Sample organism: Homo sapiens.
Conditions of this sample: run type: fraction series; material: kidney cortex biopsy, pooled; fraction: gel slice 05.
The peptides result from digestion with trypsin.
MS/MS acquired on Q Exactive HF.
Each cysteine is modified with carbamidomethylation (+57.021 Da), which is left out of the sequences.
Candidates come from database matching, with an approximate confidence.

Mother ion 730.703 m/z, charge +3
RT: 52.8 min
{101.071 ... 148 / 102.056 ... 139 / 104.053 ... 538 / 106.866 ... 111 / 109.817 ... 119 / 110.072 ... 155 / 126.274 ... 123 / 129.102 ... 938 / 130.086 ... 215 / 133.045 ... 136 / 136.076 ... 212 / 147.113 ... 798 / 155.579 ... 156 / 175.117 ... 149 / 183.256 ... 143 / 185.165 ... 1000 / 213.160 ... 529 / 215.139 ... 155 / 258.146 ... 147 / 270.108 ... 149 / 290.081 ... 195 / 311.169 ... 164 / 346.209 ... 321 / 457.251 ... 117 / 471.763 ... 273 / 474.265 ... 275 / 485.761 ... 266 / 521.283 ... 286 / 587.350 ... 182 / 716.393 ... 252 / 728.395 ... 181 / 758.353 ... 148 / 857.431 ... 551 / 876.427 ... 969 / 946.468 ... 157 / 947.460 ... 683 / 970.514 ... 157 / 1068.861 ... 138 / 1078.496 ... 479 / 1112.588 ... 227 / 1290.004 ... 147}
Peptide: VLDSKGQELAAMACELQAQK
Probability: 99%
PTMs: only the fixed ones | Calculated monoisotopic mass: 2189.0820 Da | Cleavages seen: 13 of 19 | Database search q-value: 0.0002 | Protein: Periplakin (PPL, O60437) | Residues: 647-666 | Stretches of unproven order: V1-L2, D3-Q7, A18-Q19
Assignments: 147.11: y1, 346.21: y3, 474.27: y4, 587.35: y5, 716.39: y6, 876.43: y7, 947.46: y8, 1078.50: y9, 213.16: b2, 728.40: b7, 857.43: b8, 970.51: b9, 485.76: b9²⁺, 521.28: b10²⁺, 1112.59: b11, 129.10: y1-H2O, 130.09: y1-NH3, 258.15: y2-NH3, 185.17: a2, 290.08: internal CE, 101.07: Q immonium, 102.06: E immonium, 104.05: M immonium